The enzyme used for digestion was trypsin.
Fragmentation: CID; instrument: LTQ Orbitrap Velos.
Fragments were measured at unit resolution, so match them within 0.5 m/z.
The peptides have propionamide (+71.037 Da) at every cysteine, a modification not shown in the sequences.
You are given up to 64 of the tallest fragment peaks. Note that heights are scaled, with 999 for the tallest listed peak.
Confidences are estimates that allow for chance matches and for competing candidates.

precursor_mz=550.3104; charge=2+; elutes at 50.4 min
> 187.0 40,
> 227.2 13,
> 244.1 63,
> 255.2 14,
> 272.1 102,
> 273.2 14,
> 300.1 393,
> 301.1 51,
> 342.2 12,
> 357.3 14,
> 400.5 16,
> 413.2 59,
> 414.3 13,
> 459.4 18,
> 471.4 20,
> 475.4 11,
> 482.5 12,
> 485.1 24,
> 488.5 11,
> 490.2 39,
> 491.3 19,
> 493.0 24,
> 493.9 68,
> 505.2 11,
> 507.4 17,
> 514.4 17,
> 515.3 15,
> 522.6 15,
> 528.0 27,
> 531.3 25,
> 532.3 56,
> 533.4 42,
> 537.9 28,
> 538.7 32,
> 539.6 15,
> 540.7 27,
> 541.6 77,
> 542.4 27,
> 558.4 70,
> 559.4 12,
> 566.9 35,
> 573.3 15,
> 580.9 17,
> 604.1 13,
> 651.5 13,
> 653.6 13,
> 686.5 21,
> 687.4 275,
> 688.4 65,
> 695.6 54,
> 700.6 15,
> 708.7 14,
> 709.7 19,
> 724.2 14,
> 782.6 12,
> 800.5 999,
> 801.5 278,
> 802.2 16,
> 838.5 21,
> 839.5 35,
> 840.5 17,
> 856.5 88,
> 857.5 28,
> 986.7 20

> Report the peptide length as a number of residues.
9 amino acid residues.

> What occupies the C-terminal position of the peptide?
K, that is, lysine.

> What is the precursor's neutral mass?
1098.606 Da = 2 × (m/z − 1.00728).

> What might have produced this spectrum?
LWLESNLPK 0.99

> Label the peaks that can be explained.
y2 (244.1), y5 (558.4), y6 (687.4), y7 (800.5), y8²⁺ (493.9), b2 (300.1), b3 (413.2), b7 (856.5), b7-H2O (838.5), b7-NH3 (839.5), a2 (272.1), b3 isotope (414.3), y5 isotope (559.4), y6 isotope (688.4), y7 isotope (801.5), b7-NH3 isotope (840.5), b7 isotope (857.5)

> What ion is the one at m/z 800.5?
The ion y7 gives the peak at m/z 800.5; it corresponds to the last 7 residues (LESNLPK), charge 1+.

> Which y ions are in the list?
y2, y5, y6, y7 and y8.